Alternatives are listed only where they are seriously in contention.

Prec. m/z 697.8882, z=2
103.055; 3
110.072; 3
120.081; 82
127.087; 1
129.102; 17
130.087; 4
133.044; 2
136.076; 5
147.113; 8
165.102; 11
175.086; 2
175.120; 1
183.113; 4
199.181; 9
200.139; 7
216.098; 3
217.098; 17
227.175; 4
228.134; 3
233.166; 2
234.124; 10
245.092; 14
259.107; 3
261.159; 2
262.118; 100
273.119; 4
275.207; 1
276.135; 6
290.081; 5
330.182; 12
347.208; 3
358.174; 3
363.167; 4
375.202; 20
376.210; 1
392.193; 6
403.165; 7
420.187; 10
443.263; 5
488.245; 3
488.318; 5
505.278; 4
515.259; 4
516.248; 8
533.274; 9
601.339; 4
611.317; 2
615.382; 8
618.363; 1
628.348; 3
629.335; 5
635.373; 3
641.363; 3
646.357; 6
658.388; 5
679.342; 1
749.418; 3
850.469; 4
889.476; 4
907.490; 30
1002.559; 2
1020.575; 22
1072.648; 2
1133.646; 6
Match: FNILGTNFIIDK (99%)
Mods: none
Molecular formula: C66H103N15O18
Matched intensity: 72%
Backbone bonds with an ion: 8 of 11
Source protein: B30.2/SPRY domain-containing protein (DPMN_094977, A0A9D4R3C2)
Species: Dreissena polymorpha
Neutral mass: 1393.762 Da
Annotated peaks: 120.081 [immonium F], 129.102 [y1-H2O+], 130.087 [y1-NH3+], 147.113 [y1+], 199.181 [internal-IL-CO], 200.139 [internal-NI-CO], 216.098 [internal-TN], 227.175 [internal-IL], 228.134 [internal-NI], 233.166 [internal-FI-CO], 234.124 [a2+], 245.092 [b2-NH3+], 261.159 [internal-FI], 262.118 [b2+], 273.119 [internal-GTN], 347.208 [a3+], 358.174 [b3-NH3+], 363.167 [internal-TNF], 375.202 [b3+], 420.187 [internal-GTNF], 618.363 [a6+], 628.348 [b6-H2O+], 629.335 [b6-NH3+], 635.373 [y5+], 646.357 [b6+], 749.418 [y6+], 850.469 [y7+], 889.476 [y8-H2O+], 907.490 [y8+], 1020.575 [y9+], 1133.646 [b10+]

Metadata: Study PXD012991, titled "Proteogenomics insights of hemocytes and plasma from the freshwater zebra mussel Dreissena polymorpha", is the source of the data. Sample source (organism): Dreissena polymorpha. The protease here was trypsin. Analysis was carried out on Q Exactive.